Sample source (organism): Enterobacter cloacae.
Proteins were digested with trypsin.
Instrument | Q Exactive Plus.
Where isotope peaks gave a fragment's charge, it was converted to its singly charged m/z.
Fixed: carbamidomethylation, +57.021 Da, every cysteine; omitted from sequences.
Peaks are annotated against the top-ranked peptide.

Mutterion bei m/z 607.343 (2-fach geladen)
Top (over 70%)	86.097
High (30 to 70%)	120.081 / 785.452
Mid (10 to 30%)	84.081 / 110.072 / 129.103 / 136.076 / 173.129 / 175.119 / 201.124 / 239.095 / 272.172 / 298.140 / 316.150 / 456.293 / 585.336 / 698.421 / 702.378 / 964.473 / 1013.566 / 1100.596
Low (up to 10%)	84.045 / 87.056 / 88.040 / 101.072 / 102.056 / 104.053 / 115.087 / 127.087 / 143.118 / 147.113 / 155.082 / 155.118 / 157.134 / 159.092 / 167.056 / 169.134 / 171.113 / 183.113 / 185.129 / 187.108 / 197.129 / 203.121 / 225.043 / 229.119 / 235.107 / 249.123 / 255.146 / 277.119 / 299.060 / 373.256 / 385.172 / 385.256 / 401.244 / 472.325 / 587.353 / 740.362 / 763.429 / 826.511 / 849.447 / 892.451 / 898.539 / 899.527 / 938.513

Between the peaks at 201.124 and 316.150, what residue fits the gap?
A residue mass of 115.027, that of aspartate (D), matches the observed gap of 115.026.

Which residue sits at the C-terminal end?
R (arginine).

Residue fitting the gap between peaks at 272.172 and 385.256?
The distance between the peaks is 113.084, which fits the residue mass of leucine or isoleucine (L/I), 113.084.

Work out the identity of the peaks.
m/z 175.119: y1
m/z 272.172: y2
m/z 385.256: y3
m/z 456.293: y4
m/z 585.336: y5
m/z 698.421: y6
m/z 785.452: y7
m/z 898.539: y8
m/z 1013.566: y9
m/z 1100.596: y10
m/z 201.124: b2
m/z 316.150: b3
m/z 255.146: y2-NH3
m/z 183.113: b2-H2O
m/z 298.140: b3-H2O
m/z 173.129: a2
m/z 157.134: int(AL-CO)
m/z 185.129: int(AL)
m/z 229.119: int(DI)
m/z 84.045: E-H2O immonium
m/z 86.097: L/I immonium
m/z 88.040: D immonium
m/z 102.056: E immonium

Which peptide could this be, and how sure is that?
LSDISLEALPR (99%)

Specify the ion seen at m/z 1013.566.
The ion y9 gives the peak at m/z 1013.566; it corresponds to the last 9 residues (DISLEALPR), charge 1+.

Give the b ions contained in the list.
b2 and b3.

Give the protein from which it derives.
DNA repair protein RadA (radA, A0A7H8U9C8), residues 67 to 77.